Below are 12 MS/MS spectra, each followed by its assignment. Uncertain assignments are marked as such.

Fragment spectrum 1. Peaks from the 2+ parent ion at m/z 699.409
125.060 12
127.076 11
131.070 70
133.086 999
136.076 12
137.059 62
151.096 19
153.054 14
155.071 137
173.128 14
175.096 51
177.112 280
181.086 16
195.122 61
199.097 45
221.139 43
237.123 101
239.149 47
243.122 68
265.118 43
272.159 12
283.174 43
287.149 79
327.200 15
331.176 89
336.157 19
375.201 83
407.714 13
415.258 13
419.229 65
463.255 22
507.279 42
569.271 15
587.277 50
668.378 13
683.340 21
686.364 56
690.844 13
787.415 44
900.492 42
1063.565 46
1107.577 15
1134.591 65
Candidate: not identified
Observed mass: 1396.803 Da

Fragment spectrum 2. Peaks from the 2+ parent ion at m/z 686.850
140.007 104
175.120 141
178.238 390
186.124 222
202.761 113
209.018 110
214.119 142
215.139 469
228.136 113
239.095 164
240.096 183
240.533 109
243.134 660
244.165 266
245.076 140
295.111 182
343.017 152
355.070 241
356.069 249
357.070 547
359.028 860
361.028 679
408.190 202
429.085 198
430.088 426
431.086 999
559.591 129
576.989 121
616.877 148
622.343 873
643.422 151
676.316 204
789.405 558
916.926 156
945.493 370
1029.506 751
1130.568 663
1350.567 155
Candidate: IEANGVLSTDEPK
How sure: good
Could also be: n/a
Chemical formula: C58H97N15O23 | Protein match: Monocarboxylate transporter 10-like (LOC113497895, A0A7E5VYU0) | Observed mass: 1371.685 Da
What each peak is:
140.007 104 ?
175.120 141 ?
178.238 390 ?
186.124 222 ?
202.761 113 ?
209.018 110 ?
214.119 142 ?
215.139 469 a2
228.136 113 ?
239.095 164 ?
240.096 183 ?
240.533 109 ?
243.134 660 b2
244.165 266 y2
245.076 140 ?
295.111 182 ?
343.017 152 ?
355.070 241 ?
356.069 249 ?
357.070 547 ?
359.028 860 ?
361.028 679 ?
408.190 202 ?
429.085 198 ?
430.088 426 ?
431.086 999 ?
559.591 129 ?
576.989 121 ?
616.877 148 ?
622.343 873 ?
643.422 151 ?
676.316 204 y6
789.405 558 y7
916.926 156 ?
945.493 370 y9
1029.506 751 ?
1130.568 663 y11
1350.567 155 ?

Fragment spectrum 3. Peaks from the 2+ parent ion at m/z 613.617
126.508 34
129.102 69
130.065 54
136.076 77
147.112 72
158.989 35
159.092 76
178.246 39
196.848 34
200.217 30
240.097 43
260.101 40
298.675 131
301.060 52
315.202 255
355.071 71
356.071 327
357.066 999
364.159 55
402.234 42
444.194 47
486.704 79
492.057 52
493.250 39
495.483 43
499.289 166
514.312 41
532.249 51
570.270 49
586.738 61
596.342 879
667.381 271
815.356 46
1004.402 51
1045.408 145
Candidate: unknown
Observed mass: 1225.219 Da

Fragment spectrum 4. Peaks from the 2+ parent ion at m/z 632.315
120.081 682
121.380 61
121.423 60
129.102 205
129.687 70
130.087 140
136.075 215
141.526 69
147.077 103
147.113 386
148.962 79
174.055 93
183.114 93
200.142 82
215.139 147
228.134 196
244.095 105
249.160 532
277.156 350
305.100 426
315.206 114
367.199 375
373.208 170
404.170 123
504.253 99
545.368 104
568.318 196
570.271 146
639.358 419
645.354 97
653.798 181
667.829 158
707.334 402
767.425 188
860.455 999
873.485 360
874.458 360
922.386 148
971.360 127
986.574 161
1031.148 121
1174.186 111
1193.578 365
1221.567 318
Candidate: no confident match
Observed mass: 1262.615 Da

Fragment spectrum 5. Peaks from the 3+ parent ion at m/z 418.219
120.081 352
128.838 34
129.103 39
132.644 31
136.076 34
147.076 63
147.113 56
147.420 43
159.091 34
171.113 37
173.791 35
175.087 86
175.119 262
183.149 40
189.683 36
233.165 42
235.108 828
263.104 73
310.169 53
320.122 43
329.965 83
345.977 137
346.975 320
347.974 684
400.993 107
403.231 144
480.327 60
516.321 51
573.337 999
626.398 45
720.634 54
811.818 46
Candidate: not identified
Observed mass: 1251.635 Da

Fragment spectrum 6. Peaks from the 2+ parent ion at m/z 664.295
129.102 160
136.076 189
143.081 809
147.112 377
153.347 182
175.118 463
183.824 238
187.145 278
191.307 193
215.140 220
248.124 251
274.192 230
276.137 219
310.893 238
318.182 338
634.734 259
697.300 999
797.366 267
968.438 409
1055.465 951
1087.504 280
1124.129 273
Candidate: unidentified
Observed mass: 1326.575 Da

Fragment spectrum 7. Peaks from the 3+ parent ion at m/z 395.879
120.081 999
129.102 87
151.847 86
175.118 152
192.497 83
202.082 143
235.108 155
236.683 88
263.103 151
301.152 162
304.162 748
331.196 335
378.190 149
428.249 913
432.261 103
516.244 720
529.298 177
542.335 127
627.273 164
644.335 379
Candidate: KSNVLQPDER
How sure: good
Could also be: n/a
Chemical formula: C49H84N16O18 | Observed mass: 1184.615 Da
What each peak is:
120.081 999 ?
129.102 87 ?
151.847 86 ?
175.118 152 y1
192.497 83 ?
202.082 143 ?
235.108 155 ?
236.683 88 ?
263.103 151 ?
301.152 162 internal SNV
304.162 748 y2
331.196 335 ?
378.190 149 ?
428.249 913 ?
432.261 103 ?
516.244 720 y4
529.298 177 ?
542.335 127 b5
627.273 164 y5-NH3
644.335 379 ?

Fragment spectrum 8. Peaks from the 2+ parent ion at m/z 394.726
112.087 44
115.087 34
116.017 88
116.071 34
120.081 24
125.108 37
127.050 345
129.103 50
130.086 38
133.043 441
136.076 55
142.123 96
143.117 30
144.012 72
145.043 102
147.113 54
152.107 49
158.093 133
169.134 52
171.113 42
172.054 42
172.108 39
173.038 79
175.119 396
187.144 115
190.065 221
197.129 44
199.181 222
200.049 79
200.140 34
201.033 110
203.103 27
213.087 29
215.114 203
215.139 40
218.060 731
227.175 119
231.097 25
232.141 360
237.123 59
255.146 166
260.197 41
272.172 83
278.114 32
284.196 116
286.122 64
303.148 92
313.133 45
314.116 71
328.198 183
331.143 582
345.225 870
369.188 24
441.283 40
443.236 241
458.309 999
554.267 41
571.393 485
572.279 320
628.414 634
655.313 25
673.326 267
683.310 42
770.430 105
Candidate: C[Carbamidomethyl]GLIIGR
How sure: good
Could also be: n/a
Chemical formula: C33H61N11O9S | Observed mass: 787.437 Da
What each peak is:
112.087 44 immonium R-NH3
115.087 34 ?
116.017 88 ?
116.071 34 ?
120.081 24 ?
125.108 37 ?
127.050 345 ?
129.103 50 ?
130.086 38 ?
133.043 441 a1
136.076 55 ?
142.123 96 ?
143.117 30 internal GL-CO
144.012 72 ?
145.043 102 ?
147.113 54 ?
152.107 49 ?
158.093 133 y1-NH3
169.134 52 ?
171.113 42 internal GL
172.054 42 ?
172.108 39 ?
173.038 79 ?
175.119 396 y1
187.144 115 ?
190.065 221 a2
197.129 44 ?
199.181 222 internal LI-CO
200.049 79 b2-H2O
200.140 34 ?
201.033 110 ?
203.103 27 ?
213.087 29 ?
215.114 203 y2-NH3
215.139 40 ?
218.060 731 b2
227.175 119 internal LI
231.097 25 ?
232.141 360 y2
237.123 59 ?
255.146 166 ?
260.197 41 ?
272.172 83 ?
278.114 32 ?
284.196 116 internal GLI
286.122 64 ?
303.148 92 a3
313.133 45 b3-H2O
314.116 71 ?
328.198 183 y3-NH3
331.143 582 b3
345.225 870 y3
369.188 24 ?
441.283 40 y4-NH3
443.236 241 ?
458.309 999 y4
554.267 41 ?
571.393 485 y5
572.279 320 ?
628.414 634 y6
655.313 25 ?
673.326 267 ?
683.310 42 ?
770.430 105 ?

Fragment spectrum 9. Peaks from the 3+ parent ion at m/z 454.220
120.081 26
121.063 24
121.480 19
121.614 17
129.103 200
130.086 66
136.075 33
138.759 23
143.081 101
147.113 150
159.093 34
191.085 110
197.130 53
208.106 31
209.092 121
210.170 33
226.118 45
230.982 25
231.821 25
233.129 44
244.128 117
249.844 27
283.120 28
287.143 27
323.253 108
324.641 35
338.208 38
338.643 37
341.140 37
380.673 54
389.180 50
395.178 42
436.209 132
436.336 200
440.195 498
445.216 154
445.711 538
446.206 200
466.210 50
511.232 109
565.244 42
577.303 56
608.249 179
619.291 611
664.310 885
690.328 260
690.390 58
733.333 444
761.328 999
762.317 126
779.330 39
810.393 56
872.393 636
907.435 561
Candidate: unassigned
Observed mass: 1359.638 Da

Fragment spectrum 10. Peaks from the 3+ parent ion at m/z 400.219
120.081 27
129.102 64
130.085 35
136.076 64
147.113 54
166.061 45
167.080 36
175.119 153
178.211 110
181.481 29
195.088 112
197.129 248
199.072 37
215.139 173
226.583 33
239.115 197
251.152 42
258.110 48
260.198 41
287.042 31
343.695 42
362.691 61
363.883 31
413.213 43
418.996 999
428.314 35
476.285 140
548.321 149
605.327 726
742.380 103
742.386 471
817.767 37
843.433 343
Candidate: ELITHESTLR
How sure: good
Could also be: n/a
Chemical formula: C51H87N15O18 | Observed mass: 1197.635 Da
What each peak is:
120.081 27 ?
129.102 64 ?
130.085 35 ?
136.076 64 ?
147.113 54 ?
166.061 45 ?
167.080 36 ?
175.119 153 y1
178.211 110 ?
181.481 29 ?
195.088 112 ?
197.129 248 ?
199.072 37 ?
215.139 173 a2
226.583 33 ?
239.115 197 internal TH
251.152 42 ?
258.110 48 ?
260.198 41 ?
287.042 31 ?
343.695 42 ?
362.691 61 y6-H2O++
363.883 31 ?
413.213 43 y7-H2O++
418.996 999 ?
428.314 35 ?
476.285 140 y4
548.321 149 ?
605.327 726 y5
742.380 103 ?
742.386 471 y6
817.767 37 ?
843.433 343 y7

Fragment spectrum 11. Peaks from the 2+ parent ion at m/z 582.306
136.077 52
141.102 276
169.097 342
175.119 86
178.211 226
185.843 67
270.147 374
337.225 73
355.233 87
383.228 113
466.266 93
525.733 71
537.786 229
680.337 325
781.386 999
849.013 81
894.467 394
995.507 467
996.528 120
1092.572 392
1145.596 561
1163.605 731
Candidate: none found
Observed mass: 1162.597 Da

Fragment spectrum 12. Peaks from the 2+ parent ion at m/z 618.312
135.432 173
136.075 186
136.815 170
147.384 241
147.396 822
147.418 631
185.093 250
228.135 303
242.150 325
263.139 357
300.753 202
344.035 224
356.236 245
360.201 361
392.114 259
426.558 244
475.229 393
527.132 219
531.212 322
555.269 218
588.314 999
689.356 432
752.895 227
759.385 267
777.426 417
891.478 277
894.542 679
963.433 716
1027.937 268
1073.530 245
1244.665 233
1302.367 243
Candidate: unknown
Observed mass: 1234.609 Da

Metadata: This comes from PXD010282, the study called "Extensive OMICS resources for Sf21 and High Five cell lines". The study's record names Spodoptera frugiperda and Trichoplusia ni. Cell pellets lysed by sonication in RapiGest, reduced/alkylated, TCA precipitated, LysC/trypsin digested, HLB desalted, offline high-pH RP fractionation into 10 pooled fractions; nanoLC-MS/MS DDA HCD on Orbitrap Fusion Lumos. Proteolysis was carried out with trypsin. Note that fragments of known charge are reported as if singly charged.